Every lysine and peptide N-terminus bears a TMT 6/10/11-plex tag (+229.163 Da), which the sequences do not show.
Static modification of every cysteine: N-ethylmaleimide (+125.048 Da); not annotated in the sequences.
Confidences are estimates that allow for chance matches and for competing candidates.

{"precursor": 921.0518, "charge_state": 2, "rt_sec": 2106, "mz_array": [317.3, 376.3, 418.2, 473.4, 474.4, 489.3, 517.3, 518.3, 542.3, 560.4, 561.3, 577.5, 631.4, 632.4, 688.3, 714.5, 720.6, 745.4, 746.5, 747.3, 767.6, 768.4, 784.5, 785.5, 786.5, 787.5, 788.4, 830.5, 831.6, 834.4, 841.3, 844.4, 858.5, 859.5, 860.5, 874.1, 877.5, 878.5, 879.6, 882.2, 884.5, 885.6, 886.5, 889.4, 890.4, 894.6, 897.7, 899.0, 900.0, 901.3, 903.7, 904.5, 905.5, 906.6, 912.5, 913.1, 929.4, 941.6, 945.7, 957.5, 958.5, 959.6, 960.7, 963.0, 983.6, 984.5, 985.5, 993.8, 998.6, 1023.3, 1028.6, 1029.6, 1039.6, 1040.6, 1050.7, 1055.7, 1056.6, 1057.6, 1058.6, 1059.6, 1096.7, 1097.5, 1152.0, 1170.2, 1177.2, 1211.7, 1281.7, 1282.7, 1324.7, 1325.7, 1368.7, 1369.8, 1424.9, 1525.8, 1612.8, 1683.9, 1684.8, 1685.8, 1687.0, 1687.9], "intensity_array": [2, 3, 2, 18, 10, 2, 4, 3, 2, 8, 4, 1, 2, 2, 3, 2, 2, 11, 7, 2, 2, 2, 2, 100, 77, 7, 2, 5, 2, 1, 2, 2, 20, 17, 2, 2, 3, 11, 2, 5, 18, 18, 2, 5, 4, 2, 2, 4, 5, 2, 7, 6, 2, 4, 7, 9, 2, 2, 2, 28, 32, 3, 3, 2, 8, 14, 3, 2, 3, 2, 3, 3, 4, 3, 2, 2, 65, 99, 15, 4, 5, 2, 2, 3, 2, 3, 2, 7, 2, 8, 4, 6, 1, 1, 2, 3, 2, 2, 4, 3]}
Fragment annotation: y1 +K at 376.3 | y2 +P at 473.4 | y3 +S at 560.4 | y4 +Q at 688.3 | y5 +P at 785.5 | y6 +V at 884.5 | y7 +V at 983.6 | y8 +I at 1096.7 | y10 +NN at 1324.7 | b2 +ST at 418.2 | b3 +V at 517.3 | b4 +N at 631.4 | b5 +N at 745.4 | b6 +I at 858.5 | b7 +V at 957.5 | b8 +V at 1056.6 | b10 +PQ at 1281.7 | b11 +S at 1368.7 | y3-H2O at 542.3 | y5-NH3 at 768.4 | b8-NH3 at 1039.6 | a3 at 489.3 | a8 at 1028.6 | b8-NH3 isotope at 1040.6 | y8 isotope at 1097.5
Plausible peptides:
- STVNNIVVPQSPK, near certain
Chemical formula: C76[13C]8H143N19[15N]2O24 | Precursor mass error: +3.6 ppm | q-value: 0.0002 | Source protein: Tissue factor pathway inhibitor (Tfpi, O54819) | Location: 200-212 | Protein's organism: Mus musculus | Order not shown by the fragments: S1-T2

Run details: Organism: Mus musculus. Protein digestion was performed with trypsin. Instrument = LTQ Orbitrap Velos; fragmentation = CID. Fragment m/z values are accurate only to about 0.5.